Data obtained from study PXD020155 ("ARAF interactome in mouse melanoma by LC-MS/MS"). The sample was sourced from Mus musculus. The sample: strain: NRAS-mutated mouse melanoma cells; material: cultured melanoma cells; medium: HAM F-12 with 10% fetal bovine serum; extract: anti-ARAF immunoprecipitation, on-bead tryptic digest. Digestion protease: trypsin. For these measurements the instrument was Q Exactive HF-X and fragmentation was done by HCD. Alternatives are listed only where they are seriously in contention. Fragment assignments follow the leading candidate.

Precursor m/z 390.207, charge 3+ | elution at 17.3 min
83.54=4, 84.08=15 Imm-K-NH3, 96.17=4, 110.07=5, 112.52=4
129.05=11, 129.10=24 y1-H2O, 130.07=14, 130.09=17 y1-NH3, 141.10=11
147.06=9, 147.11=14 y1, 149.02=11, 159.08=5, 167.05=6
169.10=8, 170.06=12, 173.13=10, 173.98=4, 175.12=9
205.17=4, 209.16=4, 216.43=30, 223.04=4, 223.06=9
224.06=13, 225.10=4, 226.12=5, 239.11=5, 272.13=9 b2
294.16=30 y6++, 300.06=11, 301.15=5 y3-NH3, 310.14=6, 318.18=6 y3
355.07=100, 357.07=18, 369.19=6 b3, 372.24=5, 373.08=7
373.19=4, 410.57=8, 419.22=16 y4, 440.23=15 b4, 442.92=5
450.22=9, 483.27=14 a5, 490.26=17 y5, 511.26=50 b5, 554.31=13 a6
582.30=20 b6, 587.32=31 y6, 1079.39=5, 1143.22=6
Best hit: RDPAAAPATGNK (confident)
Modifications: none
Chemical formula: C48H81N17O17
Calculated mass: 1167.5996 Da
Explained intensity: 44%
Bonds covered: 9 of 11
Observed mass: 1167.599 Da
Order not shown by the fragments: R1-D2, G10-N11